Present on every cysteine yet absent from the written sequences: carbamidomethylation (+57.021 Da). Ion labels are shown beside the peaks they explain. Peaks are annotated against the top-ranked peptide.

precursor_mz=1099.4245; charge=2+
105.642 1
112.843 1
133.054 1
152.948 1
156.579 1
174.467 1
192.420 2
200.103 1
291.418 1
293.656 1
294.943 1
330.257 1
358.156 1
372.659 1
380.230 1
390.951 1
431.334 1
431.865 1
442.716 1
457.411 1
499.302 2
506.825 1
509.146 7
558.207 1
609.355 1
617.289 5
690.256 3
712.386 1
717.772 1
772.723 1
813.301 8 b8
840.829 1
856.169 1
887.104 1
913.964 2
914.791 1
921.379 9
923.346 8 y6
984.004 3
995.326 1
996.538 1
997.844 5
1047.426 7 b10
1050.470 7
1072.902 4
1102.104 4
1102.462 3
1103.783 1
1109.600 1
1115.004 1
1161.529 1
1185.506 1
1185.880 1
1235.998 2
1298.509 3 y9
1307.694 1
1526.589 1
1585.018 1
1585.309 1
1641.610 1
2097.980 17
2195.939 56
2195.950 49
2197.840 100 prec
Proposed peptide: SAAEM[Oxidation]YGSSFDLDY[Phospho]DFQR
Estimated probability: 0.60

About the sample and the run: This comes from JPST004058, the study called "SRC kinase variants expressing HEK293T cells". The origin of the sample is Homo sapiens. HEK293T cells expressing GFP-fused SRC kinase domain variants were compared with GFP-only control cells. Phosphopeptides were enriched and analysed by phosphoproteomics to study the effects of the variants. Conditions of this sample: strain: HEK293T; material: cell lysate; extract: TiO2 phosphopeptide enrichment. Protease used: trypsin.